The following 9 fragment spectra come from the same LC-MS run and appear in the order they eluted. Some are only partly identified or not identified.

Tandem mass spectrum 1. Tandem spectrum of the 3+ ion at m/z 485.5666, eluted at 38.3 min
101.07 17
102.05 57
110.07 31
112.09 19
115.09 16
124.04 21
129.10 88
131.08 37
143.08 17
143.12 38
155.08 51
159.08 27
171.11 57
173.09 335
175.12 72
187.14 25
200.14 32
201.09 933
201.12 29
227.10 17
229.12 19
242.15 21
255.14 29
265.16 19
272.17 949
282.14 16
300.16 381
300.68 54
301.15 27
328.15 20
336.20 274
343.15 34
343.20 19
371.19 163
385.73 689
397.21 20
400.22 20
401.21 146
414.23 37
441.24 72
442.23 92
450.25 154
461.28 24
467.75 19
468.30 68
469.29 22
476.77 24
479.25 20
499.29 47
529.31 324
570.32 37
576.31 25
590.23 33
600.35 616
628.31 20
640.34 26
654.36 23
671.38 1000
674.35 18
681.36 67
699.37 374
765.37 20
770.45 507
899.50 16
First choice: no confident match

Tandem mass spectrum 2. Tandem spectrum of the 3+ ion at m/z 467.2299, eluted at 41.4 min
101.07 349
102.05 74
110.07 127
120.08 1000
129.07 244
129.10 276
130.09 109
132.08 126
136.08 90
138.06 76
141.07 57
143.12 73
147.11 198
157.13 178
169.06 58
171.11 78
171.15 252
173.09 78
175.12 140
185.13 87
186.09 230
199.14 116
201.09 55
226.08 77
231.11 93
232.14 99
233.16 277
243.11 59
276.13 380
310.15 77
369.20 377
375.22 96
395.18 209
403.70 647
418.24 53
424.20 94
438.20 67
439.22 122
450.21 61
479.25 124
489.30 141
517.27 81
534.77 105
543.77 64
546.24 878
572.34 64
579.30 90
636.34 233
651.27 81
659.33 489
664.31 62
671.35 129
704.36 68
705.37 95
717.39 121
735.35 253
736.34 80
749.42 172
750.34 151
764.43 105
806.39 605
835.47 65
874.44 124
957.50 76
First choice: NQAESLIH(cam)SSEK (35%)
Peak labels: imm. Q (101.07), imm. E (102.05), imm. H (110.07), y1-H2O (129.10), y1-NH3 (130.09), y1 (147.11), y3-H2O 2+ (173.09), b2-NH3 (226.08), b2 (243.11), y8 2+ (479.25), y9-H2O 2+ (534.77), y9 2+ (543.77), y10 2+ (579.30), y8 (957.50)

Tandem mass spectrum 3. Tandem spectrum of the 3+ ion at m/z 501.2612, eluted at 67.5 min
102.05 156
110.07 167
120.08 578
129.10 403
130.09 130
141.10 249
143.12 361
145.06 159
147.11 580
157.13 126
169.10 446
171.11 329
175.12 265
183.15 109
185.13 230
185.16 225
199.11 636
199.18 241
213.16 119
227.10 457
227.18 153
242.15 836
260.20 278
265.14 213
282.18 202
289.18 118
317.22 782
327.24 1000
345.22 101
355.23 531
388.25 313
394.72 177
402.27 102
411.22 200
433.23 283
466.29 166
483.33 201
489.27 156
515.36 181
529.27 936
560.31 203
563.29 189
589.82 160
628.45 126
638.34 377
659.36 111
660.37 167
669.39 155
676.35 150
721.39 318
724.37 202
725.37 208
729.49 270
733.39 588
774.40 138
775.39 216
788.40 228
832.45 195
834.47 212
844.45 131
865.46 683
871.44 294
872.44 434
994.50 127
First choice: PEPALEPAHAGSGIR (95%)
Peak labels: imm. E (102.05), imm. H (110.07), y1 (175.12), a2 (199.11), b2 (227.10), y9 2+ (433.23), y5 (489.27), y6 (560.31), y12 2+ (589.82), y13 2+ (638.34), y9 (865.46), y10 (994.50)

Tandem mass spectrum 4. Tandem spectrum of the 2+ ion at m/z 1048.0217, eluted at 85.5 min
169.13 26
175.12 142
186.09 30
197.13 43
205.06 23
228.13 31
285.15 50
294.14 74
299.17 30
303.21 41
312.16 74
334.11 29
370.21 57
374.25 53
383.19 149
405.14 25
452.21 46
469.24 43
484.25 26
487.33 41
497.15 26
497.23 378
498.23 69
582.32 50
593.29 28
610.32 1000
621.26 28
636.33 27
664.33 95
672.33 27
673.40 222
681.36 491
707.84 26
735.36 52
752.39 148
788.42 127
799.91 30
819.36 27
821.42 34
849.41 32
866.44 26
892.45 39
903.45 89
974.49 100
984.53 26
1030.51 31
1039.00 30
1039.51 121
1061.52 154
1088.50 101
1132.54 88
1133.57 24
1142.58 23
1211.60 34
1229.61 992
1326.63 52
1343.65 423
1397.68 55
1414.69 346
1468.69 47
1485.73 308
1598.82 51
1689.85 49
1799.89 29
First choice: Q(-nh3)TVANLAANPASADDGELAKR (70%)
Peak labels: y1 (175.12), internal AN (186.09), internal NL (228.13), internal VAN (285.15), b3-H2O (294.14), internal ANL (299.17), y2 (303.21), b3 (312.16), internal ANLA (370.21), y3 (374.25), b4 (383.19), a5 (469.24), y4 (487.33), b5 (497.23), a6 (582.32), b6-NH3 (593.29), b6 (610.32), b7-NH3 (664.33), y13 2+ (672.33), y6 (673.40), b7 (681.36), y14 2+ (707.84), b8-NH3 (735.36), b8 (752.39), y7 (788.42), y16 2+ (799.91), b9-NH3 (849.41), b9 (866.44), y18 2+ (892.45), y8 (903.45), y9 (974.49), precursor-NH3 2+ (1039.51), y10 (1061.52), y12-H2O (1211.60), y12 (1229.61), y13-NH3 (1326.63), y13 (1343.65), y14 (1414.69), y15-NH3 (1468.69), y15 (1485.73), y16 (1598.82)

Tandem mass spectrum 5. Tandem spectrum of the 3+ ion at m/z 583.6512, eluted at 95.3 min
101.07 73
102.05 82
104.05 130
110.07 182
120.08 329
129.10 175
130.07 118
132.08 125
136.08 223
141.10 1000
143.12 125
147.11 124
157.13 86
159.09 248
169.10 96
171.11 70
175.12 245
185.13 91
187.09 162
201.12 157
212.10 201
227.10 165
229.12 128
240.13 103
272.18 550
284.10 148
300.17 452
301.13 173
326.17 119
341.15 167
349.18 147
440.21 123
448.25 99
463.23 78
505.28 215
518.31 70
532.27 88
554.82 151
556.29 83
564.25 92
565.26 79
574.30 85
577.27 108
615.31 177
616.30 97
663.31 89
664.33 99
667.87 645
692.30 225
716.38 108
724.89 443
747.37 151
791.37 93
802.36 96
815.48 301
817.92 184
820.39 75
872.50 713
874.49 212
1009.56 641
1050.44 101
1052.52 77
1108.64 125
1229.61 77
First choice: IWNPEVHGPSIVMLR selected as M+1 (99%)
Peak labels: imm. E (102.05), imm. M (104.05), imm. H (110.07), imm. W (159.09), y1 (175.12), internal SI (201.12), internal NP (212.10), internal PE (227.10), internal EV (229.12), a2 (272.18), b2 (300.17), internal WN (301.13), internal PEV (326.17), internal NPE (341.15), internal NPEV (440.21), internal PEVH (463.23), y9 2+ (505.28), y4 (518.31), y10 2+ (554.82), y12 2+ (667.87), y13-NH3 2+ (716.38), y13 2+ (724.89), y7 (815.48), y14 2+ (817.92), y8 (872.50), y9 (1009.56), y10 (1108.64)

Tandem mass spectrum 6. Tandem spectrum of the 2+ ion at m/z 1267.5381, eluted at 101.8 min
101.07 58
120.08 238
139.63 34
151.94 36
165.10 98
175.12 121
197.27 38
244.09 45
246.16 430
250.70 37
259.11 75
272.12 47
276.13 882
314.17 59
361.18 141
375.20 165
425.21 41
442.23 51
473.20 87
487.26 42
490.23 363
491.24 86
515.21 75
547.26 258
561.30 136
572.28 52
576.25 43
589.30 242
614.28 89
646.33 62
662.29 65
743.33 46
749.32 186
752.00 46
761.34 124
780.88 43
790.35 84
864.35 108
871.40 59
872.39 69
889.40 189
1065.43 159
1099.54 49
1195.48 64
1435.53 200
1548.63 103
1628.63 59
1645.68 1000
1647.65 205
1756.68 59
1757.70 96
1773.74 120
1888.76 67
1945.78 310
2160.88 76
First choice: FQVDVGDQPLN(-nh3)GSESNDSDWDAR (70%)
Peak labels: imm. Q (101.07), imm. F (120.08), y1 (175.12), internal DQ (244.09), y2 (246.16), b2-NH3 (259.11), b2 (276.13), internal VDV (314.17), y3 (361.18), b3 (375.20), internal QVDV (442.23), b4-NH3 (473.20), b4 (490.23), y4 (547.26), a5 (561.30), b5-NH3 (572.28), b5 (589.30), b6 (646.33), y5 (662.29), b7-H2O (743.33), y6 (749.32), b7 (761.34), y7 (864.35), b8-H2O (871.40), b8-NH3 (872.39), b8 (889.40), y9 (1065.43), b10 (1099.54), y13 (1435.53), y14 (1548.63), y15-NH3 (1628.63), y15 (1645.68), y16 (1773.74), y17 (1888.76), y18 (1945.78)

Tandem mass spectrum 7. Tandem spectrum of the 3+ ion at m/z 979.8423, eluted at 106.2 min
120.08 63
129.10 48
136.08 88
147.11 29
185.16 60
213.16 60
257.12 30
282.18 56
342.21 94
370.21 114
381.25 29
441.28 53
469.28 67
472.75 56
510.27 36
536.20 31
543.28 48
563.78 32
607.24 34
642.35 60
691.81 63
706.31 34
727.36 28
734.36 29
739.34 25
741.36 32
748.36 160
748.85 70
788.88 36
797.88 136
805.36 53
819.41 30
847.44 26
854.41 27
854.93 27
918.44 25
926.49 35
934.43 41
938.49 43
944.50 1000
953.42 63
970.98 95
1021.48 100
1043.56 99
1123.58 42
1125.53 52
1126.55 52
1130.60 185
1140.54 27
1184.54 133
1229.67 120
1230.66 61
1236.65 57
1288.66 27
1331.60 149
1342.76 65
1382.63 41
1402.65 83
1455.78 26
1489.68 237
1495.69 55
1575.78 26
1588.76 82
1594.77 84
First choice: YTTSSQDAVKDADLVIVSVPVGASESVAK selected as M+1 (90%)
Peak labels: y1-H2O (129.10), imm. Y (136.08), y1 (147.11), internal LV-CO (185.16), internal LV (213.16), y10 2+ (472.75), b13 2+ (691.81), b14-H2O 2+ (739.34), b15-H2O 2+ (788.88), b15 2+ (797.88), y9 (847.44), y10-H2O (926.49), y10 (944.50), b9 (953.42), y11 (1043.56), b22 2+ (1123.58), y12 (1130.60), y13 (1229.67), y14 (1342.76), b13 (1382.63), b14 (1495.69), b15 (1594.77)

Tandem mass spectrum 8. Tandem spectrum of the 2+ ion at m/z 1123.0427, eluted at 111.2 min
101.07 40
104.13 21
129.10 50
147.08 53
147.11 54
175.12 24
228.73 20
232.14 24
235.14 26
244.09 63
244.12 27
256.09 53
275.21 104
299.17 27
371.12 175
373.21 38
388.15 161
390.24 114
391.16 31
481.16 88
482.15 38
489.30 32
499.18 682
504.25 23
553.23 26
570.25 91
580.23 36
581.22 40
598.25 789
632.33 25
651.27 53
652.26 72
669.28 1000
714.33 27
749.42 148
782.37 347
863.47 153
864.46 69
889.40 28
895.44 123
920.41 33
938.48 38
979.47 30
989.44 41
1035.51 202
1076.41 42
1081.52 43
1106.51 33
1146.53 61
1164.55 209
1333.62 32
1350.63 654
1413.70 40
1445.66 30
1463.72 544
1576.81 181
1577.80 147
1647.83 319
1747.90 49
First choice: TN(-nh3)GDQVAIIWEGDNPYVDKK (60%); alternatively TNGDQ(-nh3)VAIIWEGDNPYVDKK (10%)
Peak labels under the best match: imm. Q (101.07), y1-H2O (129.10), y1 (147.11), internal DQ (244.09), b3 (256.09), y2 (275.21), internal QVA (299.17), b4 (371.12), y3 (390.24), b5-H2O (481.16), b5-NH3 (482.15), y4 (489.30), b5 (499.18), b6-H2O (580.23), b6-NH3 (581.22), b6 (598.25), b7-H2O (651.27), b7-NH3 (652.26), b7 (669.28), y6 (749.42), b8 (782.37), y7 (863.47), b9 (895.44), y9 (1035.51), b10 (1081.52), y10-H2O (1146.53), y10 (1164.55), y11 (1350.63), y12 (1463.72), y13 (1576.81), y14 (1647.83)

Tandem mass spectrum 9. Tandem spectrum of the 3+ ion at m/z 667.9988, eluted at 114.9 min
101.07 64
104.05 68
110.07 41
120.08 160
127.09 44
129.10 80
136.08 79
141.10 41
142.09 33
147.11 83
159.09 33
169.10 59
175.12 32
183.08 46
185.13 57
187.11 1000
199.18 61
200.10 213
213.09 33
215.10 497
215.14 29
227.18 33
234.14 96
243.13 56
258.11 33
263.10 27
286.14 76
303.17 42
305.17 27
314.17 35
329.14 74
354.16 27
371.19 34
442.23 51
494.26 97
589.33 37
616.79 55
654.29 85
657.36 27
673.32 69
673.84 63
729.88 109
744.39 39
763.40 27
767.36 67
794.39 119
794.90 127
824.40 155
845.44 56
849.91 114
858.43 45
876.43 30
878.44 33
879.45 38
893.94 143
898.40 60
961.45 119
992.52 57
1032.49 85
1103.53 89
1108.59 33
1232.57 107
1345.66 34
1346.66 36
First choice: DVAQELIEAAHGIC(cam)PYSK selected as M+1 (99%)
Peak labels: imm. Q (101.07), imm. H (110.07), y1-H2O (129.10), imm. Y (136.08), y1 (147.11), a2 (187.11), internal LI-CO (199.18), internal AQ (200.10), b2 (215.10), internal EL-CO (215.14), internal LI (227.18), y2 (234.14), internal EL (243.13), internal QE (258.11), b3 (286.14), internal IEA (314.17), internal AQE (329.14), internal QEL (371.19), internal AQEL (442.23), y4 (494.26), y11 2+ (616.79), y5 (654.29), y12 2+ (673.32), y13 2+ (729.88), y14 2+ (794.39), y14 2+ iso1 (794.90), y7 (824.40), y15-NH3 2+ (849.91), y15 2+ (858.43), y16 2+ (893.94), y8 (961.45), y9 (1032.49), y10 (1103.53), y11 (1232.57), y12 (1345.66), y12 iso1 (1346.66)

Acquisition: Proteins were proteolysed with trypsin. Fragmentation by HCD; spectra measured on Orbitrap Exploris 480.